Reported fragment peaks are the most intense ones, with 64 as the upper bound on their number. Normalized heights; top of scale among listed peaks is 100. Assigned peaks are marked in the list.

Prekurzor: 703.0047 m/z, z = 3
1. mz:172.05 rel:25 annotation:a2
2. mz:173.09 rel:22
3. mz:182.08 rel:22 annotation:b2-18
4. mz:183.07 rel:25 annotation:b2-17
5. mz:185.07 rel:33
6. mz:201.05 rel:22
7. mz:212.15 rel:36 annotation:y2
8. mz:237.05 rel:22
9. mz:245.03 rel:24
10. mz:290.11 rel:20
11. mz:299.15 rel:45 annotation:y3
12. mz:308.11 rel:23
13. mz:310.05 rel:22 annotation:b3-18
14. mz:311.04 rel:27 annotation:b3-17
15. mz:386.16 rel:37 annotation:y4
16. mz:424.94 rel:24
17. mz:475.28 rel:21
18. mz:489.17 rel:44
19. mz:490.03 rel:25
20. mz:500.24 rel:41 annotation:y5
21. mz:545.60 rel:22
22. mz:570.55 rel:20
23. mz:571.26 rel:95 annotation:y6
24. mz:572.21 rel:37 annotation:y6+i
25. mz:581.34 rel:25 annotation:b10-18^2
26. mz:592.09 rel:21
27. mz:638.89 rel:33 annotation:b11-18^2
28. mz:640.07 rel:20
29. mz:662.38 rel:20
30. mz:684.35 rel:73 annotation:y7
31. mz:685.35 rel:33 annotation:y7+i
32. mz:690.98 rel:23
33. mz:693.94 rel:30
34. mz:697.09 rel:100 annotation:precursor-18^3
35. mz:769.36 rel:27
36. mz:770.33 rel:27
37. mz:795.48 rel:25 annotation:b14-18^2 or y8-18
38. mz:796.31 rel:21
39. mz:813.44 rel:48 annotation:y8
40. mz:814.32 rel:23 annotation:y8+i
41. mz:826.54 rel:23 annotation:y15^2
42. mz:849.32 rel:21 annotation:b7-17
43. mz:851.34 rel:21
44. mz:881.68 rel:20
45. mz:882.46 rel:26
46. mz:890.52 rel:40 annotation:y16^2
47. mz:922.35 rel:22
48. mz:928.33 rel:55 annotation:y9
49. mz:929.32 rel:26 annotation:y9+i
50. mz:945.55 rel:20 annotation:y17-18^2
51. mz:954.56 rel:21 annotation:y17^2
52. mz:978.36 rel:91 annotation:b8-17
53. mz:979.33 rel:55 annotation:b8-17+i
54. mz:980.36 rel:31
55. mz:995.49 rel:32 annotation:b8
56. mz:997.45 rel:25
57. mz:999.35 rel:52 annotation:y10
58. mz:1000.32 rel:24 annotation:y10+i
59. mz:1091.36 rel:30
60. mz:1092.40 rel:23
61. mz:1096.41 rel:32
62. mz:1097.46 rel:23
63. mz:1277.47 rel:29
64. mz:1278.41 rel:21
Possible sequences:
* QAQQER(+10)DELADEIANSSGK(+8) - secure
Modifications: a heavy SILAC label on R6 and a heavy SILAC label on K19 | Chemical formula: C71[13C]12H137N21[15N]6O36 | Bond coverage: 13 of 18 | From protein: Myosin-9 (MYH9, P35579) | Precursor neutral mass: 2105.992 Da | Residues the ladder does not order: Q1-A2, E5-E8, G18-K19

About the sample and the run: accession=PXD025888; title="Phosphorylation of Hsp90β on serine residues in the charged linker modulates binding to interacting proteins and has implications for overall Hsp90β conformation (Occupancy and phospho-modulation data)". Species: Homo sapiens. MS/MS acquired on Orbitrap Fusion. MS2 resolution: low (0.5 m/z tolerance).